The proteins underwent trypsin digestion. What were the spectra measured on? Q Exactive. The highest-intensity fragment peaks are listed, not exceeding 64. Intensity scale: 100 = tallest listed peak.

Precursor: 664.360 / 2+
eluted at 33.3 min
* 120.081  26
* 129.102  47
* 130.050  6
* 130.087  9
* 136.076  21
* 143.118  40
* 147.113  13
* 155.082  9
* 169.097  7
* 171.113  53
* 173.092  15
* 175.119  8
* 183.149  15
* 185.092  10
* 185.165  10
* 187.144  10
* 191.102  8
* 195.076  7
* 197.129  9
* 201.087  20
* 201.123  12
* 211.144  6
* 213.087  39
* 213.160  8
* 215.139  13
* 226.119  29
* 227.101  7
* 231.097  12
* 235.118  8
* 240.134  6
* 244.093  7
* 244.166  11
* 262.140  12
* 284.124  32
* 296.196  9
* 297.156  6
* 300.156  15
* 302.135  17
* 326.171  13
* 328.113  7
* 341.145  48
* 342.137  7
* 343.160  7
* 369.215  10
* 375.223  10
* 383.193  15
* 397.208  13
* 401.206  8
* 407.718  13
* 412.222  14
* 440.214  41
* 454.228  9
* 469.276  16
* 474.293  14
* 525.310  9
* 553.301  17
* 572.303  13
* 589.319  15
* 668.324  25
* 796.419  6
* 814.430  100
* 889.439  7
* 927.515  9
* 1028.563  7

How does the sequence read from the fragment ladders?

Taking the precursor at m/z 664.360 with its charge of 2+, we get a neutral mass of 1326.705 Da.

y ladder as read from the C-terminus, with water plus a proton (19.018) as the base:
y1 147.113: +128.095 = K
y2 262.140: +115.027 = D
y3 375.223: +113.083 = L/I
y4 474.293: +99.070 = V
y5 589.319: +115.026 = D
y7 814.430: +225.111 = perhaps P + Q (order unknown)
y8 927.515: +113.085 = L/I
y9 1028.563: +101.048 = T
From: last y ion; to: whole peptide (MH+); difference: 299.15 = perhaps L/I + W (order unknown)

b ions, from the N-terminus, starting at a proton (1.007):
b2 171.113: +170.106 = perhaps A + V, or G + L/I (order unknown)
b3 300.156: +129.043 = E
b4 401.206: +101.050 = T

That gives <gap 170.106>ETL<gap 225.111>DVLDK; these steps do not settle the rest. Leu and Ile weigh the same, so both are written L.

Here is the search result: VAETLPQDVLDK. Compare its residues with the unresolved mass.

VA accounts for the 170.106 gap (calc. 170.106).
PQ accounts for the 225.111 gap (calc. 225.111).
The whole peptide comes to 1326.703 Da, against 1326.705 measured.

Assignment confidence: very strong
Fragment annotation: 129.102 -> y1-H2O; 130.087 -> y1-NH3; 143.118 -> a2; 147.113 -> y1; 171.113 -> b2; 262.140 -> y2; 284.124 -> internal-AET-H2O; 300.156 -> b3; 302.135 -> internal-AET; 341.145 -> internal-PQD; 343.160 -> internal-QDV; 375.223 -> y3; 383.193 -> b4-H2O; 401.206 -> b4; 407.718 -> y7 2+; 440.214 -> internal-PQDV; 454.228 -> internal-LPQD; 474.293 -> y4; 553.301 -> internal-PQDVL; 589.319 -> y5; 668.324 -> internal-PQDVLD; 796.419 -> y7-H2O; 814.430 -> y7; 927.515 -> y8; 1028.563 -> y9